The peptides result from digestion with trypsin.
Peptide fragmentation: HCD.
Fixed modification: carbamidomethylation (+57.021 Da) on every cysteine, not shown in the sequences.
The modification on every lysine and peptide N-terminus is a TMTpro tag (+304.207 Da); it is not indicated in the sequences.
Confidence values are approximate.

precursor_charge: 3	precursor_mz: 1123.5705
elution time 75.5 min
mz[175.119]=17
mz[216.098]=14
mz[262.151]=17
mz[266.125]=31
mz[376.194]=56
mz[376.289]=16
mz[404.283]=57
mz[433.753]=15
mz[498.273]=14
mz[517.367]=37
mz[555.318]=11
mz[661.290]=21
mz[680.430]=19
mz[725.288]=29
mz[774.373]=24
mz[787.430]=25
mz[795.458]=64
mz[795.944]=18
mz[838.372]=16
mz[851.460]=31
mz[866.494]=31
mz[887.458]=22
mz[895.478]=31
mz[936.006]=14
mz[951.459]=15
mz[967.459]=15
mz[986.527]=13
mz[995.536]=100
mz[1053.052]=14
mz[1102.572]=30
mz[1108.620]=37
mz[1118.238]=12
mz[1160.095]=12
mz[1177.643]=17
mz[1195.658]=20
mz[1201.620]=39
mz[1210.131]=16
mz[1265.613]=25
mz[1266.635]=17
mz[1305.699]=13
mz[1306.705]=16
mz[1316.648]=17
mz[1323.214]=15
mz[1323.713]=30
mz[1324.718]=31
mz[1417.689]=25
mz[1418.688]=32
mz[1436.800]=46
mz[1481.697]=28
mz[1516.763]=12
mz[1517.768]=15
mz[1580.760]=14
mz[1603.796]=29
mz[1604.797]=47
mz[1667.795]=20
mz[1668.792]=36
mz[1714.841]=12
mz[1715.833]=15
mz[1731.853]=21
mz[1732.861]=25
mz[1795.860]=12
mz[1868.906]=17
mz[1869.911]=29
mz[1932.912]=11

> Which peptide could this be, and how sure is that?
VLYDAEISQIHQSVTDTNVILSM[+15.9949]DNSR - 99%

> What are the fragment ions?
175.119 (y1) | 262.151 (y2) | 376.194 (y3) | 725.288 (y6) | 838.372 (y7) | 951.459 (y8) | 1265.613 (y11) | 1481.697 (y13) | 1580.760 (y14) | 1667.795 (y15) | 1795.860 (y16) | 1932.912 (y17) | 404.283 (b1) | 517.367 (b2) | 680.430 (b3) | 795.458 (b4) | 866.494 (b5) | 995.536 (b6) | 1108.620 (b7) | 1195.658 (b8) | 1323.713 (b9) | 1436.800 (b10) | 787.430 (b11++) | 851.460 (b12++) | 1160.095 (b18++) | 661.290 (y6-CH4SO) | 774.373 (y7-CH4SO) | 887.458 (y8-CH4SO) | 1201.620 (y11-CH4SO) | 1316.648 (y12-CH4SO) | 1417.689 (y13-CH4SO) | 1516.763 (y14-CH4SO) | 1603.796 (y15-CH4SO) | 1731.853 (y16-CH4SO) | 1868.906 (y17-CH4SO) | 1177.643 (b8-H2O) | 1305.699 (b9-H2O) | 936.006 (b14-NH3++) | 986.527 (b15-NH3++) | 376.289 (a1) | 216.098 (internal SQ) | 266.125 (internal HQ) | 1306.705 (b9-H2O isotope) | 1324.718 (b9 isotope) | 1418.688 (y13-CH4SO isotope) | 1517.768 (y14-CH4SO isotope) | 1604.797 (y15-CH4SO isotope) | 1668.792 (y15 isotope) | 1732.861 (y16-CH4SO isotope) | 1869.911 (y17-CH4SO isotope)

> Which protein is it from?
Keratin, type II cytoskeletal 2 epidermal (KRT2, P35908, Homo sapiens), residues 315 to 341.

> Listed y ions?
y1, y2, y3, y6, y7, y8, y11, y13, y14, y15, y16 and y17.

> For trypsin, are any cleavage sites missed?
None present.

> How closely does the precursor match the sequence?
m/z calculated: 1123.5703. Resulting error: +0.2 ppm.